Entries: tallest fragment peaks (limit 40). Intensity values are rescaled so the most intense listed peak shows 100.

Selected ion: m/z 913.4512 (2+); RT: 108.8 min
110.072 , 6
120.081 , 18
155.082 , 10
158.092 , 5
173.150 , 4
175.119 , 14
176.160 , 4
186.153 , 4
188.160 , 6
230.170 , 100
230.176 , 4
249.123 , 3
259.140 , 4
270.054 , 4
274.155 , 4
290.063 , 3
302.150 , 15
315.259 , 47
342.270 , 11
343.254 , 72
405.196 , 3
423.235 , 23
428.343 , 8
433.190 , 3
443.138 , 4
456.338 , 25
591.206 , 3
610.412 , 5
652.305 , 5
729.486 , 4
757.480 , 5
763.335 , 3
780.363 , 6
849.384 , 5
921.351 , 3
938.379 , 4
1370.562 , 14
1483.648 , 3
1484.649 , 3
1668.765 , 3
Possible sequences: no reliable match
Precursor neutral mass: 1824.888 Da

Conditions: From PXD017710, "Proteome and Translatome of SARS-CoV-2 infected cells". The sample was obtained from Homo sapiens. The sample: run type: fraction series; material: cells; fraction: 7. Protease for the digest: trypsin. Instrument = Q Exactive HF; fragmentation = HCD.